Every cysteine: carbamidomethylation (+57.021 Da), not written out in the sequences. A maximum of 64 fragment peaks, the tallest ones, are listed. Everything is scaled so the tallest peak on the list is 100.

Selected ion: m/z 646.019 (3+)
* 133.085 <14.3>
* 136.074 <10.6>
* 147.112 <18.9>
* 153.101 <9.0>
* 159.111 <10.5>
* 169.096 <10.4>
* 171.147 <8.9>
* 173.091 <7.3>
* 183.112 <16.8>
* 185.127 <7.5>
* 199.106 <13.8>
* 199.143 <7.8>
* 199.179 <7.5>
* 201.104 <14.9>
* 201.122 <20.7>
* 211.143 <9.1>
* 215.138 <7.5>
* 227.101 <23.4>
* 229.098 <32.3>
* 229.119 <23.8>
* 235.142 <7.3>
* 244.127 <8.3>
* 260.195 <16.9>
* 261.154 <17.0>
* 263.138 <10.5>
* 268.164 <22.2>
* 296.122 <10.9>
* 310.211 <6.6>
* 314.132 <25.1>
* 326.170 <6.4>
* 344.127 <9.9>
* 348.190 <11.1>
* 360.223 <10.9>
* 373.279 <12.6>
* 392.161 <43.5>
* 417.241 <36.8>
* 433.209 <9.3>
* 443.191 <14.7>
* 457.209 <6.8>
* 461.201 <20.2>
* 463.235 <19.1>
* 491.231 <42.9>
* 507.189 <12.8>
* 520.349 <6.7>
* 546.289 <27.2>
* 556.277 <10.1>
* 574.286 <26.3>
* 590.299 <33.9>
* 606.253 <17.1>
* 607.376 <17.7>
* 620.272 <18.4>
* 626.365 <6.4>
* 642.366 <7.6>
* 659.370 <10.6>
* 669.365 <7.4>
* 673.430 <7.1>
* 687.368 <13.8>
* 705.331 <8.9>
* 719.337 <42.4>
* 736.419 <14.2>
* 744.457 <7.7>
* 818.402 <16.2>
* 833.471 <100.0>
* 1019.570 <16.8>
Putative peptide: IDPMYVVVSVPESFLLK (0.99)
Cleavages seen: 14 of 16
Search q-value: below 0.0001
Protein match: RND efflux system, membrane fusion protein (NITMOv2_0024, A0A0K2G6A9)
Position in protein: 213-229
Species: Nitrospira moscoviensis
Measured neutral mass: 1935.035 Da
Explained peaks: imm(Y) at 136.074; y1 at 147.112; a2 at 201.122; b2 at 229.119; y2 at 260.195; internal PES-18 at 296.122; internal PES at 314.132; b3 at 326.170; internal DPM at 344.127; internal SFL at 348.190; y3 at 373.279; internal PMY at 392.161; y7^2 at 417.241; b4 at 457.209; internal PESF at 461.201; internal PMYV at 491.231; internal DPMY at 507.189; y4 at 520.349; internal PESFL at 574.286; internal PMYVV at 590.299; y5 at 607.376; b5 at 620.272; internal PESFLL at 687.368; b6 at 719.337; y6 at 736.419; b7 at 818.402; y7 at 833.471; y9 at 1019.570

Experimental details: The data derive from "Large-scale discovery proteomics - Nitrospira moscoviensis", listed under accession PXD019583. Derived from Nitrospira moscoviensis. The sample: run type: fraction series; strain: M-1; genome: NZ_CP011801.1; material: cells; medium: NOB mineral salts medium with nitrite; setting: membrane bioreactor, steady state; extract: soluble protein fraction, high pH reversed-phase fractionated; fraction: high pH fraction 6. Proteins were proteolysed with trypsin. Acquisition was done on Q Exactive.